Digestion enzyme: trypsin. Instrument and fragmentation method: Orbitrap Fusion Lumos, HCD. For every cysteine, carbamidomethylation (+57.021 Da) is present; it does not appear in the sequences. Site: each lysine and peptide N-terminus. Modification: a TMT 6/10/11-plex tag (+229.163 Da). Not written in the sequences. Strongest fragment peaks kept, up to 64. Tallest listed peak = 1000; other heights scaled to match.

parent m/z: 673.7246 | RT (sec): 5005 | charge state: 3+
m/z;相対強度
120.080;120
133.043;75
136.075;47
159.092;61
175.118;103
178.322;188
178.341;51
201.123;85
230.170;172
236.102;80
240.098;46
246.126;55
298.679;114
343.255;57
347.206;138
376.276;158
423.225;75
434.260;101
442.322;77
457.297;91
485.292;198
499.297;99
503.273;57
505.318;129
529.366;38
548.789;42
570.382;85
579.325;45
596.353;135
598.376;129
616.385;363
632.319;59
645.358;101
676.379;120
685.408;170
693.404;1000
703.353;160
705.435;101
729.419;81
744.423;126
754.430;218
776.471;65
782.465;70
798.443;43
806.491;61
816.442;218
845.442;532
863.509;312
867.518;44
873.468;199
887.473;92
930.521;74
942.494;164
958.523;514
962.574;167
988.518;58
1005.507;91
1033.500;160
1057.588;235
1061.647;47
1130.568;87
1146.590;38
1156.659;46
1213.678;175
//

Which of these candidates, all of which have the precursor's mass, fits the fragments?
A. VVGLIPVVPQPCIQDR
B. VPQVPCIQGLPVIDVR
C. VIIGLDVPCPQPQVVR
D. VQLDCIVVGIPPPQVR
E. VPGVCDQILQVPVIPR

Best fit: D
Count of matched b and y ions: 1 for A, 1 for B, 3 for C, 18 for D and 1 for E.

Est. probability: 99%
Matched peaks: 133.043: imm C(cam), 175.118: y1, 230.170: tag ion, 298.679: y5 2+, 347.206: y6 2+, 457.297: b2, 499.297: y4, 570.382: b3, 579.325: y5-NH3, 596.353: y5, 676.379: y6-NH3, 685.408: b4, 693.404: y6, 806.491: y7, 845.442: b5, 863.509: y8, 930.521: a6, 958.523: b6, 962.574: y9, 1057.588: b7, 1061.647: y10, 1156.659: b8, 1213.678: b9